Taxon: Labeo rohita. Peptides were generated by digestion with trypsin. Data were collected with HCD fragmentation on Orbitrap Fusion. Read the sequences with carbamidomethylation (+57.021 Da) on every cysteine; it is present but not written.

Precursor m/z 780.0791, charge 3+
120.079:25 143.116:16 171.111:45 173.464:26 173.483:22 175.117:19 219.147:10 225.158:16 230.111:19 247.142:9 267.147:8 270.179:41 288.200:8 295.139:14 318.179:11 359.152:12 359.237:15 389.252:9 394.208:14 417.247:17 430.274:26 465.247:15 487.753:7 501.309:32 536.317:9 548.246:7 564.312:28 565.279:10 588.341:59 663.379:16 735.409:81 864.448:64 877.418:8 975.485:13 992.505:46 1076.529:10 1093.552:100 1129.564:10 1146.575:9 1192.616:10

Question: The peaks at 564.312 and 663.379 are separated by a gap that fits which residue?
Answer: The two peaks differ by 99.067; this matches valine (V), residue mass 99.068.

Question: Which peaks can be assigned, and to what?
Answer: 175.12 -> y(1), 288.20 -> y(2), 359.24 -> y(3), 430.27 -> y(4), 501.31 -> y(5), 588.34 -> y(6), 735.41 -> y(7), 864.45 -> y(8), 992.51 -> y(9), 1093.55 -> y(10), 1192.62 -> y(11), 171.11 -> b(2), 270.18 -> b(3), 417.25 -> b(4), 564.31 -> b(5), 663.38 -> b(6), 1146.58 -> b(11), 975.49 -> y(9)-NH3, 487.75 -> y(9)-H2O++, 1076.53 -> y(10)-NH3, 1129.56 -> b(11)-NH3, 143.12 -> a(2), 389.25 -> a(4), 536.32 -> a(5), 219.15 -> VF-CO internal, 230.11 -> TQ internal, 247.14 -> VF internal, 267.15 -> FF-CO internal, 295.14 -> FF internal, 318.18 -> AVF internal, 359.15 -> TQE internal, 394.21 -> VFF internal, 465.25 -> AVFF internal, 120.08 -> F immonium

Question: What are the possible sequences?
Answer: VAVFFVNGPNTVTQEFSAAALR
Probability correct: 99%

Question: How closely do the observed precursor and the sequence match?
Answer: The calculated value is m/z 780.0779, and the resulting error is +1.6 ppm.